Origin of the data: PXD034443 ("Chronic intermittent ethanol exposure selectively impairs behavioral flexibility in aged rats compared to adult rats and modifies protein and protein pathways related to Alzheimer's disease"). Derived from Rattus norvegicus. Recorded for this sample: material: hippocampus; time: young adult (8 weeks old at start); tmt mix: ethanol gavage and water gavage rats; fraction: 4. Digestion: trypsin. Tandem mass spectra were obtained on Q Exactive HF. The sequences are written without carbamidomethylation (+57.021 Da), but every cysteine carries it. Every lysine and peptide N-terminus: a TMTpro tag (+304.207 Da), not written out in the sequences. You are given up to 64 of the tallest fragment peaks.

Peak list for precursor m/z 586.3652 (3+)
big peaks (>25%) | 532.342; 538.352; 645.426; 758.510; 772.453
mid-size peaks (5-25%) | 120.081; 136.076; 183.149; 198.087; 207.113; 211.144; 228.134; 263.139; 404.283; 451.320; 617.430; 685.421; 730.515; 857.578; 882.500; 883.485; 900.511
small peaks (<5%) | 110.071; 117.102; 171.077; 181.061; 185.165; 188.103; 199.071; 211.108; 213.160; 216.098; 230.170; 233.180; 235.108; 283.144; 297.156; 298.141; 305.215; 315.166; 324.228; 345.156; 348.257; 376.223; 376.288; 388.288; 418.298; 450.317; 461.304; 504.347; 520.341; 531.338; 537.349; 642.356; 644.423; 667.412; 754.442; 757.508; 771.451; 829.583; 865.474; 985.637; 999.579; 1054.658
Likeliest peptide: VGALLVQSFSK
Confidence: 99%
Modified residues: only the fixed ones | Calculated mass: 1756.0744 Da | Share of listed intensity explained: 85% | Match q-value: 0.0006 | Residues the ladder does not order: none
Marked peaks:
451.320 y1
538.352 y2
685.421 y3
772.453 y4
900.511 y5
999.579 y6
404.283 b1
461.304 b2
532.342 b3
645.426 b4
758.510 b5
857.578 b6
985.637 b7
520.341 y2-18
667.412 y3-18
754.442 y4-18
882.500 y5-18
883.485 y5-17
1054.658 b8-18
376.288 a1
504.347 a3
617.430 a4
730.515 a5
829.583 a6
185.165 LV-28 internal
188.103 QS-28 internal
198.087 QS-18 internal
207.113 SF-28 internal
213.160 LV internal
216.098 QS internal
228.134 VQ internal
235.108 SF internal
297.156 VQS-18 internal
315.166 VQS internal
120.081 Imm-F
305.215 tag ion